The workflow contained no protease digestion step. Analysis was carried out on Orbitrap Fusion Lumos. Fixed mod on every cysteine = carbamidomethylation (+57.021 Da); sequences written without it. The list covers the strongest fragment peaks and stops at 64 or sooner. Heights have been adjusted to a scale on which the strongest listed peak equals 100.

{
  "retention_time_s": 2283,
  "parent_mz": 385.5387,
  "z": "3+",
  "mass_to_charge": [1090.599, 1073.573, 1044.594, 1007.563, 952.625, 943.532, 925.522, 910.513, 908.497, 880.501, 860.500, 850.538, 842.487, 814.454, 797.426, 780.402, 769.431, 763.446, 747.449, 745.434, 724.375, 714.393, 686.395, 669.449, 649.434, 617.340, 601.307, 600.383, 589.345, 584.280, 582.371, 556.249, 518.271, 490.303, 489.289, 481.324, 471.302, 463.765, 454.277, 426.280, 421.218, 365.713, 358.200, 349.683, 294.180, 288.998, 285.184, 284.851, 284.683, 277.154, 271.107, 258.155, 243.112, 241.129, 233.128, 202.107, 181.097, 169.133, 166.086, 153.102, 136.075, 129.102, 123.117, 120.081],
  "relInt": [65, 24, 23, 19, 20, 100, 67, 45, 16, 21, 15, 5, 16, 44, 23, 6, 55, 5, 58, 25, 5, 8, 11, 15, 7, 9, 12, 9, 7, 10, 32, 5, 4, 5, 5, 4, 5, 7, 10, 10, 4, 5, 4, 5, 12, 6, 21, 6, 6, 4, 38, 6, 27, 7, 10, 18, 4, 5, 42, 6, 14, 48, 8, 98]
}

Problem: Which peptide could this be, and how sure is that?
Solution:
- M(+15.99)PYTRPVKF - very high

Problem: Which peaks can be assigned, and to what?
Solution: 120.081 imm(F), 925.522 b_8-CH4SO, 747.449 y_6, 910.513 y_7, 166.086 y_1, 797.426 b_7-CH4SO, 1007.563 y_8, 136.075 imm(Y), 601.307 b_5-CH4SO, 294.180 y_2, 454.277 internal TRPV, 714.393 internal PYTRPV, 490.303 y_4, 365.713 y_6-NH3^2, 421.218 internal YTR, 481.324 internal RPVK, 518.271 internal PYTR, 277.154 y_2-NH3, 181.097 b_2-CH4SO

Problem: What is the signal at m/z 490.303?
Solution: m/z 490.303 = y_4; the last 4 residues (PVKF), charge 1+.